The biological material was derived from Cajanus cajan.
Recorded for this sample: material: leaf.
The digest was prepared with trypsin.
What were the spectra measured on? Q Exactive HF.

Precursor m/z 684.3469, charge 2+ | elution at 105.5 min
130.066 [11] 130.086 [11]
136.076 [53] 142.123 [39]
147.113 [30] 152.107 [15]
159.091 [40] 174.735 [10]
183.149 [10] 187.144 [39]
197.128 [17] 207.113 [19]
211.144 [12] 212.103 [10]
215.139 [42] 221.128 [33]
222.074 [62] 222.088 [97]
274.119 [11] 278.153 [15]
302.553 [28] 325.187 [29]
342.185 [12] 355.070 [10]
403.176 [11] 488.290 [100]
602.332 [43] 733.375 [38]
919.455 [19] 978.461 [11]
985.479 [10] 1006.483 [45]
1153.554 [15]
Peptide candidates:
#1 LTFSWMNPLMK | almost certain, 99%
Elemental formula: C64H98N14O15S2; Calculated monoisotopic mass: 1366.6778 Da; Share of listed intensity explained: 57%; Backbone bonds with an ion: 8 of 10; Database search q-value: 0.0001; Measured neutral mass: 1366.679 Da
Identified fragments: y1 147.113; y2 278.153; y4 488.290; y5 602.332; y6 733.375; y7 919.455; y8 1006.483; y9 1153.554; b2 215.139; y1-17 130.086; b2-18 197.128; a2 187.144; int PL-28 183.149; int PL 211.144; int NP 212.103; int SW 274.119; int NPL 325.187; int PLM 342.185; Imm-W 159.091